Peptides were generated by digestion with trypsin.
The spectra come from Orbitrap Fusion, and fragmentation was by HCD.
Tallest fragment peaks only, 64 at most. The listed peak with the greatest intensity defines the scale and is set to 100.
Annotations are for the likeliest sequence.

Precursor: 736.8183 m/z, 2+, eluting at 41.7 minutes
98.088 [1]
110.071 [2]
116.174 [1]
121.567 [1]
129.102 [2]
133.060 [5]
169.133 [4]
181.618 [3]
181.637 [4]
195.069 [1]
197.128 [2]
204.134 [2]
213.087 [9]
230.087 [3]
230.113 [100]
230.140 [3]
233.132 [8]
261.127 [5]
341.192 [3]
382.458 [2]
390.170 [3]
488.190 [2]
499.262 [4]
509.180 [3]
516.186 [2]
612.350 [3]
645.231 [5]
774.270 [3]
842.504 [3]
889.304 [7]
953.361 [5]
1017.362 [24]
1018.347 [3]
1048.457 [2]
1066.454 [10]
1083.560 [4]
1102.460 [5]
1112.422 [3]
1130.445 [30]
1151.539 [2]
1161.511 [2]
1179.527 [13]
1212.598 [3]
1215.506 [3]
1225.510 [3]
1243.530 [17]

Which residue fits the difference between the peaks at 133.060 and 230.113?
The step is 97.053; proline (P) has residue mass 97.053 and matches it.

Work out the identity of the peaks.
133.060 y1, 230.113 y2, 516.186 b5, 645.231 b6, 774.270 b7, 889.304 b8, 1017.362 b9, 509.180 b9 2+, 1130.445 b10, 1243.530 b11, 213.087 y2-NH3, 953.361 b9-CH4SO, 1112.422 b10-H2O, 1179.527 b11-CH4SO, 1225.510 b11-H2O, 488.190 a5, 110.071 imm H

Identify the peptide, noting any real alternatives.
SGM[Oxidation]SHEEDQLIPN (highly likely, 90%); alternatively SGMSH[Oxidation]EEDQLIPN (less likely, 10%)
The fragments leave the site open.

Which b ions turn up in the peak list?
b5, b6, b7, b8, b9, b10 and b11.

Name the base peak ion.
Peak m/z 230.113 -> y2: the last 2 residues (PN), charge 1+.

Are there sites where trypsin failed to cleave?
There are none.

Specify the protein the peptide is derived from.
Pre-mRNA-processing-splicing factor 8A (PRP8A, Q9SSD2), residues 1379 to 1391; it is shared, with other genes numbering 7.